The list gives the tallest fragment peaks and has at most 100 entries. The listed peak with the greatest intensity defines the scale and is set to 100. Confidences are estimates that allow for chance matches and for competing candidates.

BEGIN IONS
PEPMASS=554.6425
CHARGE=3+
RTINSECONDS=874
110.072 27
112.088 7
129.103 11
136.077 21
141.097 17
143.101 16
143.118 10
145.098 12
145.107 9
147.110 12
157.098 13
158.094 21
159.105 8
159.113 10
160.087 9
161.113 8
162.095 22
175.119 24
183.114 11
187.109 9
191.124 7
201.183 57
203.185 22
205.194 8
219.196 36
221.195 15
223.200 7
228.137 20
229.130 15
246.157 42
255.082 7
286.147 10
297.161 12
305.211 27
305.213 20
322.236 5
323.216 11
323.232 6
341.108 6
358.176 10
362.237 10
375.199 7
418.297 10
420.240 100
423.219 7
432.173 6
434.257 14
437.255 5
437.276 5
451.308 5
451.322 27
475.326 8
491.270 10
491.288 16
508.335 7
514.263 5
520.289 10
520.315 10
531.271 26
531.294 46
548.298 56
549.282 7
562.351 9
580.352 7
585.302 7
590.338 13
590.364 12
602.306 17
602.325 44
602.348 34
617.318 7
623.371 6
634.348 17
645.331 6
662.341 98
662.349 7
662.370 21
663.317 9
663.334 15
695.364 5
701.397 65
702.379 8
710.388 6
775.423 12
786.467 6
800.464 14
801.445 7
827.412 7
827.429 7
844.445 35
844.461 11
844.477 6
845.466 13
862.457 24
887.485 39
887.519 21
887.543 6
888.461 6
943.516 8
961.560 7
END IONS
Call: (itraq8)-DQNISVVAGVEAR
Assignment confidence: near certain
Chemical formula: C63[13C]7H120N21[15N]O24; Precursor mass error: +0.3 ppm; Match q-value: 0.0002; Residues the ladder does not order: G9-V10
Peaks accounted for:
420.240 → b1
662.341 → b3
701.397 → y7
548.298 → b2
531.294 → y5
602.325 → y6
246.157 → y2
887.485 → y9
844.445 → b5-H2O
531.271 → b2-NH3
862.457 → b5
175.119 → y1
158.094 → y1-NH3
305.213 → whole tag
634.348 → a3
229.130 → y2-NH3
800.464 → y8
157.098 → int. GV
775.423 → b4
129.103 → int. GV-CO
159.113 → int. SV-CO
358.176 → y3-NH3
187.109 → int. SV
943.516 → b6-H2O
375.199 → y3
112.088 → immonium R-NH3
585.302 → y6-NH3
514.263 → y5-NH3

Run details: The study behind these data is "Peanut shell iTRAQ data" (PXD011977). Species sampled: Arachis hypogaea. Sample conditions: run type: fraction series; material: shell; extract: high-pH reversed-phase peptide fraction; itraq channels: mixed treatment conditions. Protein digestion was performed with trypsin. The instrument used was TripleTOF 5600.